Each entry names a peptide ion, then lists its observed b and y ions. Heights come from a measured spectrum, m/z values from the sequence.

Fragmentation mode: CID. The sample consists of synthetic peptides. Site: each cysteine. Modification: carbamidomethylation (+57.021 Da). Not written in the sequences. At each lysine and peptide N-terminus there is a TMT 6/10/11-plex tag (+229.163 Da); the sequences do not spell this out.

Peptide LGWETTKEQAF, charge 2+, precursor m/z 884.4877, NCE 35
343.2543 9 b1
400.2757 7 b2
586.3550 11 b3
637.8791 17 b7^2
702.4004 42 b8^2
713.3642 1 y10^2
715.3976 26 b4
766.4297 100 b9^2
801.9482 90 b10^2
816.4453 9 b5
851.4824 10 y5
917.4930 2 b6
952.5301 9 y6
1053.5778 23 y7
1182.6204 13 y8
1274.7509 2 b7
1368.6997 6 y9
1403.7935 2 b8
1425.7212 19 y10

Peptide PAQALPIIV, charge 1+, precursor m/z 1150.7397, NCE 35
398.2601 5 b2
526.3187 22 b3
597.3558 41 b4
710.4398 100 b5
807.4926 5 b6
920.5767 28 b7
1033.6608 51 b8

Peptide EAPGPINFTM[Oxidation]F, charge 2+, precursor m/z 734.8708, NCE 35
313.1216 18 y2
359.2128 28 b1
414.1693 23 y3
430.2499 97 b2
527.3027 2 b3
561.2377 29 y4
584.3242 14 b4
675.2807 60 y5
794.4610 100 b6
885.4175 11 y7
908.5039 43 b7
1039.4917 98 y9
1055.5723 60 b8
1110.5288 17 y10
1156.6200 37 b9

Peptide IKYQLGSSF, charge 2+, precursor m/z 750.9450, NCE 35
253.1183 2 y2
343.2543 6 b1
496.3207 77 b4^2
510.2558 6 y5
552.8627 60 b5^2
581.3734 80 b6^2
624.8895 73 b7^2
638.3144 2 y6
668.4055 100 b8^2
700.5121 14 b2
801.3777 2 y7
863.5755 9 b3
991.6341 18 b4
1104.7181 7 b5
1158.6356 16 y8
1161.7396 5 b6
1248.7716 2 b7

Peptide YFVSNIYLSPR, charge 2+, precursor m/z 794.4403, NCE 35
272.1717 9 y2
359.2037 14 y3
393.2336 59 b1
472.2878 17 y4
475.2587 6 y8^2
524.7929 6 y9^2
540.3019 56 b2
598.3271 2 y10^2
635.3511 23 y5
639.3704 45 b3
726.4024 53 b4
748.4352 28 y6
840.4453 53 b5
862.4781 22 y7
949.5101 86 y8
953.5294 73 b6
1048.5786 66 y9
1116.5928 44 b7
1195.6470 100 y10
1229.6768 36 b8
1316.7089 25 b9
1413.7616 14 b10